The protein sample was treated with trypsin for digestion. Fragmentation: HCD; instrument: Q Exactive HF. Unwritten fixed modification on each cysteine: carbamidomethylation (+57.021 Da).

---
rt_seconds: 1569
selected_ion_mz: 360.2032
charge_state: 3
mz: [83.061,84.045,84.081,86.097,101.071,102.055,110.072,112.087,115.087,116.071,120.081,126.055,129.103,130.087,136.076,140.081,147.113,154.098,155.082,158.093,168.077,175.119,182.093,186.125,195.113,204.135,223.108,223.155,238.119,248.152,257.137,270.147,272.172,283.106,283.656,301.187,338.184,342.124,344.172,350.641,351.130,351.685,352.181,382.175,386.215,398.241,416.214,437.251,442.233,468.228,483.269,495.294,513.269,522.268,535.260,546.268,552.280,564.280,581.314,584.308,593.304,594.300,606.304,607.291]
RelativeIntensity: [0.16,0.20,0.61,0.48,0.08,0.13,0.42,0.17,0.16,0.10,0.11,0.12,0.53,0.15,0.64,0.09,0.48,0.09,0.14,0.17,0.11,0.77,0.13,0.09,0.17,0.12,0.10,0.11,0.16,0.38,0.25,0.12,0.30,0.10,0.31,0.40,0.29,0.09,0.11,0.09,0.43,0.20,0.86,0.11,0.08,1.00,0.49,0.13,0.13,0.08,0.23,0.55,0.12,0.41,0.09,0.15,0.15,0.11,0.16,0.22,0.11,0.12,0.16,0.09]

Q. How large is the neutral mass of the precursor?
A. Evaluating 3 × (m/z − 1.00728) gives 1077.588 Da.

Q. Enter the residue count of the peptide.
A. Peptide length = 11 residues.

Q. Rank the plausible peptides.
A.
1) TKGEPAPPPGK	confident

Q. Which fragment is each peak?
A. 84.045 -> imm. E-H2O, 84.081 -> imm. K-NH3, 102.055 -> imm. E, 129.103 -> y1-H2O, 130.087 -> y1-NH3, 147.113 -> y1, 186.125 -> y2-H2O, 204.135 -> y2, 248.152 -> y5²⁺, 257.137 -> b5²⁺, 270.147 -> b3-NH3, 301.187 -> y3, 398.241 -> y4, 416.214 -> b4, 495.294 -> y5, 513.269 -> b5, 584.308 -> b6

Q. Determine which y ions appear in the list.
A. y1, y2, y3, y4 and y5.

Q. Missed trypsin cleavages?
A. Yes, 1; the enzyme did not cut after K2.

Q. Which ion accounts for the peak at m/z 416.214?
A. The annotation at m/z 416.214 is b4, which stands for the first 4 residues (TKGE), charge 1+.